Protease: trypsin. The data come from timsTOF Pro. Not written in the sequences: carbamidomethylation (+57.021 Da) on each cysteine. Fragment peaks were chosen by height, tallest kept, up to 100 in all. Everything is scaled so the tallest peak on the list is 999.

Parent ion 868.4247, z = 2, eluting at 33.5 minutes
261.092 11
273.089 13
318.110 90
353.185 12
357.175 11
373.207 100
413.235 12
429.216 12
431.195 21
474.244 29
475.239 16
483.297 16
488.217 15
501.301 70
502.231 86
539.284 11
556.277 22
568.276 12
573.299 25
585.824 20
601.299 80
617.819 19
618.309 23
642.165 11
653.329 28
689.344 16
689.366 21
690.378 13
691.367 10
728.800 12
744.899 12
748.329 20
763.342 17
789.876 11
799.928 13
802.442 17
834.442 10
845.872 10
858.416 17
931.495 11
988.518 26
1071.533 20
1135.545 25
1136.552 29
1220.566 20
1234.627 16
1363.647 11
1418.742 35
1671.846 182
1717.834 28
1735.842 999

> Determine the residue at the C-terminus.
K, that is, lysine.

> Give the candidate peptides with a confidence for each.
GEMLAVM[Oxidation]GELGMKPEK (prob. 99%)

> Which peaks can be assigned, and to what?
373.207 y3 | 501.301 y4 | 689.366 y6 | 802.442 y7 | 931.495 y8 | 988.518 y9 | 1135.545 y10 | 568.276 y10++ | 1234.627 y11 | 617.819 y11++ | 653.329 y12++ | 1418.742 y13 | 318.110 b3 | 431.195 b4 | 502.231 b5 | 601.299 b6 | 748.329 b7 | 1363.647 b13 | 483.297 y4-H2O | 1735.842 precursor | 357.175 internal GELG | 1136.552 y10 isotope

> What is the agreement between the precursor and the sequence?
The m/z calculates to 868.4250, so the error is -0.3 ppm.

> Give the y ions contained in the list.
y3, y4, y6, y7, y8, y9, y10, y11, y12 and y13.

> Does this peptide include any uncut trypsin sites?
There are none.

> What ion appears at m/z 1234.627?
m/z 1234.627 is due to y11, that is, the last 11 residues (VMGELGMKPEK), charge 1+.